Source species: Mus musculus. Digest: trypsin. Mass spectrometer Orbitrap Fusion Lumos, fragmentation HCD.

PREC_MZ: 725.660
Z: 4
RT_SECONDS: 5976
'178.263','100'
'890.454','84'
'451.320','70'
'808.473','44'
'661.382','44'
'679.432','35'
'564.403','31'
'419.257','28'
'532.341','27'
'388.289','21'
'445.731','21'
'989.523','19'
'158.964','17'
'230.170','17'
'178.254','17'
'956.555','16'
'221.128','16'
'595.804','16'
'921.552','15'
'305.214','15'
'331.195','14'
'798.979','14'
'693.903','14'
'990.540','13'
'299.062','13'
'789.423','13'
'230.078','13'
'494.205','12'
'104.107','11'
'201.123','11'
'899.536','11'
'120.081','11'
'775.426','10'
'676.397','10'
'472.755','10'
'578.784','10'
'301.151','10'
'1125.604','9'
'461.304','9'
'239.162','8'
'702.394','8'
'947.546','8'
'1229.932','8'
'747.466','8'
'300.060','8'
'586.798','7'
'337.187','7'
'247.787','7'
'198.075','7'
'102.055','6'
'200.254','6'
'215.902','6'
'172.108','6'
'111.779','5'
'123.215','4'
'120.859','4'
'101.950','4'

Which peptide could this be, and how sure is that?
(tmtpro)-NLENDVNSLK(tmtpro)DQLEDLK(tmtpro) (prob. 0.99)

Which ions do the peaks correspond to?
102.055 E immonium
201.123 int(SL)
230.078 int(ND)
301.151 int(VNS)
305.214 cleaved tag
419.257 b1
451.320 y1
532.341 b2
564.403 y2
661.382 b3
676.397 int(K(tmtpro)DQ)
679.432 y3
747.466 int(NSLK(tmtpro))
775.426 b4
798.979 y8(2+)
808.473 y4
890.454 b5
921.552 y5
947.546 y11-NH3(2+)
989.523 b6